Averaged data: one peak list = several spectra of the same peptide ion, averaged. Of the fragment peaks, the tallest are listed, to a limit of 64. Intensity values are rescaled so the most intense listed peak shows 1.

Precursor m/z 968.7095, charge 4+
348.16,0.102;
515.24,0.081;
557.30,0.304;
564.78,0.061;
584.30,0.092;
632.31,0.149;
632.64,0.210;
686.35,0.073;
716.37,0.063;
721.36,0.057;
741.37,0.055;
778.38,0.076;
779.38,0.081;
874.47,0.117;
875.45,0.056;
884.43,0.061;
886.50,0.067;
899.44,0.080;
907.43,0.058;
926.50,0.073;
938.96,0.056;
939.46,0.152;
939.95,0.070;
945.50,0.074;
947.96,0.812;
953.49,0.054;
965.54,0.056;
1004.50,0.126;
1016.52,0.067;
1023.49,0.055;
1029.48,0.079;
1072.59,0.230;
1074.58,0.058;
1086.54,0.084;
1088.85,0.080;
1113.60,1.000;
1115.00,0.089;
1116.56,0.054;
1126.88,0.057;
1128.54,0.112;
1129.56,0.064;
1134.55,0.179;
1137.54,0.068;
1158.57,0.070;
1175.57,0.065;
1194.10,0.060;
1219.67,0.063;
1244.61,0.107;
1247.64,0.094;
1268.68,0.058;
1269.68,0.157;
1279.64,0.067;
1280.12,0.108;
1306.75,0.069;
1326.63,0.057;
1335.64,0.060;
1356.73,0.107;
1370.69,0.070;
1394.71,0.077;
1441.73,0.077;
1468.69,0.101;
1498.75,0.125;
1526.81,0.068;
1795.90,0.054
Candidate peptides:
1. M[+15.9949]TVFITDLNDFATIN[+0.9840]EVYKQFFDEHQATYPTR (0.60)
Ion assignments: [(1128.54, "y_18-18^2+"), (1280.12, "y_21^2+"), (1244.61, "y_20^2+"), (348.16, "b_3"), (1468.69, "b_13-17"), (1088.85, "y_27^3+"), (1137.54, "y_18^2+"), (1175.57, "y_29^3+"), (884.43, "y_14^2+"), (1194.10, "y_19^2+")]

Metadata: The biological source of the sample is Escherichia coli. Which fragmentation method? HCD.